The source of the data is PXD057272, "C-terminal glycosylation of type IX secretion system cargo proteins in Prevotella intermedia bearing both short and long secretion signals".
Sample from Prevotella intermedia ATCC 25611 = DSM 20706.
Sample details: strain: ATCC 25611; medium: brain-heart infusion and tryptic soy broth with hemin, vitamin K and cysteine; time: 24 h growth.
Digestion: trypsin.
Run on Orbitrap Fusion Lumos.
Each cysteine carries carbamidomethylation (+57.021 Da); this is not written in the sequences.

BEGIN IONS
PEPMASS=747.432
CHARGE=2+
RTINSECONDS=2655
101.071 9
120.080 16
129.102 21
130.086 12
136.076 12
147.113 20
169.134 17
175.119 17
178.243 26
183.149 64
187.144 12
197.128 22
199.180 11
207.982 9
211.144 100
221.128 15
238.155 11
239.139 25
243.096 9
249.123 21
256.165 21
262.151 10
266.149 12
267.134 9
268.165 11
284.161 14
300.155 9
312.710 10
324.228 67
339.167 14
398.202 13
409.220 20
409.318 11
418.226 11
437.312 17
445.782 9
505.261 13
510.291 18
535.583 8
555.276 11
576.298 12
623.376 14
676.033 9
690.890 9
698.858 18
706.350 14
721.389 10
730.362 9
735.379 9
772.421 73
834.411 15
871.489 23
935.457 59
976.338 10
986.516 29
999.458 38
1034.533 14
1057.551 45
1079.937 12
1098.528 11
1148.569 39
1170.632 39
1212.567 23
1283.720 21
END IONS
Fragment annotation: 129.102 [y1-H2O] | 130.086 [y1-NH3] | 147.113 [y1] | 169.134 [internal VP-CO] | 183.149 [a2] | 197.128 [internal VP] | 211.144 [b2] | 268.165 [internal PVA] | 300.155 [internal IAD] | 324.228 [b3] | 409.318 [a4] | 418.226 [y4] | 437.312 [b4] | 505.261 [y5] | 510.291 [internal PIIAD] | 555.276 [internal PVASEA] | 576.298 [y6] | 623.376 [b6] | 690.890 [y14²⁺] | 772.421 [y8] | 871.489 [y9] | 986.516 [y10] | 1057.551 [y11] | 1170.632 [y12] | 1283.720 [y13]
Candidates, best first:
1) LPIIADVPVASEAAK - firm, 99%
Modified residues: none | Molecular formula: C68H116N16O21 | Theoretical neutral mass: 1492.8501 Da | Bond coverage: 11 of 14 | Precursor neutral mass: 1492.849 Da | Order not shown by the fragments: P8-V9, E12-A14